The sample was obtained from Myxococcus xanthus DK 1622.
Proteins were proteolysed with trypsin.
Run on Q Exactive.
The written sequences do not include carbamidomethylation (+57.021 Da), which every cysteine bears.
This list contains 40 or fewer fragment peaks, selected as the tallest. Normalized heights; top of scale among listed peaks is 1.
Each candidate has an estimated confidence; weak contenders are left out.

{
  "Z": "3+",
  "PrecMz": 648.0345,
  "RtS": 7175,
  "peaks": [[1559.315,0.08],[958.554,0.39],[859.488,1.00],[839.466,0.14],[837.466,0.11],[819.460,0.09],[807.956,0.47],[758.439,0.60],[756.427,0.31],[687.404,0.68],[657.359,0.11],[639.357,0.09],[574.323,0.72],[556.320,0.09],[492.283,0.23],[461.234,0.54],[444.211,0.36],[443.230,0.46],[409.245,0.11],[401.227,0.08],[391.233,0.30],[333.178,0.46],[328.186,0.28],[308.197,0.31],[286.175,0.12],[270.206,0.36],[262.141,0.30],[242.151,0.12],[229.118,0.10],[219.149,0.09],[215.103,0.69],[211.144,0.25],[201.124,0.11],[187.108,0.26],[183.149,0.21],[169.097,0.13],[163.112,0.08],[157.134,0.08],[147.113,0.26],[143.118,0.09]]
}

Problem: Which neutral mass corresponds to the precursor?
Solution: Neutral mass: 1941.082 Da; formula: (m/z − 1.00728) × 3.

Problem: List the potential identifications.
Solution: VDLPPLTTFVTALIQADK
Estimated confidence: near certain

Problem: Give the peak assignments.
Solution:
* 147.113 = y1
* 183.149 = LP-CO internal
* 187.108 = a2
* 201.124 = VT internal
* 211.144 = LP internal
* 215.103 = b2
* 229.118 = DL internal
* 242.151 = IQ internal
* 262.141 = y2
* 286.175 = TAL internal
* 308.197 = LPP internal
* 328.186 = b3
* 333.178 = y3
* 409.245 = PPLT internal
* 443.230 = y4-H2O
* 444.211 = y4-NH3
* 461.234 = y4
* 574.323 = y5
* 657.359 = PPLTTF internal
* 687.404 = y6
* 758.439 = y7
* 807.956 = y15++
* 819.460 = b8-H2O
* 837.466 = b8
* 859.488 = y8
* 958.554 = y9

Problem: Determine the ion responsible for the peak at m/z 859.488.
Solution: Ion y8 is the peak at m/z 859.488: the last 8 residues (TALIQADK), charge 1+.